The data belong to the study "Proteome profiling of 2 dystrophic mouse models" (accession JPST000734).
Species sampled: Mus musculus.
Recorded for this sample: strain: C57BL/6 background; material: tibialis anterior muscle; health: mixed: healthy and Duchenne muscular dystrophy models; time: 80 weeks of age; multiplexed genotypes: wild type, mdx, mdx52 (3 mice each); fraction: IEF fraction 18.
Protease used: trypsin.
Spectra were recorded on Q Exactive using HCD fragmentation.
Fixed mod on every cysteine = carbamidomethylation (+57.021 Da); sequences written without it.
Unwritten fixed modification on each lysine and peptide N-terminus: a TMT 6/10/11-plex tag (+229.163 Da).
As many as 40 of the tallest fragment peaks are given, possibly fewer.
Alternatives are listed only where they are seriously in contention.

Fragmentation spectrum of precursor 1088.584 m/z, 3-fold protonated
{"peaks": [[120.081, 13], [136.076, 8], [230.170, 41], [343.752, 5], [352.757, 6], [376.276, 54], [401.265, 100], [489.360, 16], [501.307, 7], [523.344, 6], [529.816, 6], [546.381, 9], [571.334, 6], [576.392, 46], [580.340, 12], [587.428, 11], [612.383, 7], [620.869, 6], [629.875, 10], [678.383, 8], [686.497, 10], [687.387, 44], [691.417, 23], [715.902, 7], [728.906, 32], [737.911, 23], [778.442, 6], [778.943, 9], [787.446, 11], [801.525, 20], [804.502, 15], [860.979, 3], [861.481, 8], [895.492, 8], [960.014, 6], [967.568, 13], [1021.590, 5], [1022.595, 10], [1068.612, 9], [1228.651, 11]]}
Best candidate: KVN(deam)AEGTVDTVFSEVCTYLDSLK
ID confidence: 99%
Calculated mass: 3262.7251 Da
Matched intensity: 91%
Bond coverage: 19 of 22
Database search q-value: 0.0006
Protein match: Adenylate kinase isoenzyme 1 (Ak1, Q9R0Y5)
Residues: 172-194
Species: Mus musculus
Measured neutral mass: 3262.730 Da
Order taken from the database: A4-E5, S13-V15
Peaks accounted for: 120.081 = F immonium | 136.076 = Y immonium | 230.170 = intact tag | 343.752 = b(2)^2 | 376.276 = y(1) | 401.265 = b(3)^2 | 489.360 = y(2) | 501.307 = b(5)^2 | 529.816 = b(6)^2 | 571.334 = b(7)-H2O^2 | 576.392 = y(3) | 580.340 = b(7)^2 | 587.428 = b(1) | 620.869 = b(8)-H2O^2 | 629.875 = b(8)^2 | 678.383 = b(9)-H2O^2 | 686.497 = b(2) | 687.387 = b(9)^2 | 691.417 = y(4) | 728.906 = b(10)-H2O^2 | 737.911 = b(10)^2 | 778.442 = b(11)-H2O^2 | 778.943 = b(11)-H2O^2+i | 787.446 = b(11)^2 | 801.525 = b(3) | 804.502 = y(5) | 860.979 = b(12)^2 | 895.492 = b(13)-H2O^2 | 960.014 = b(14)-H2O^2 | 967.568 = y(6) | 1068.612 = y(7) | 1228.651 = y(8)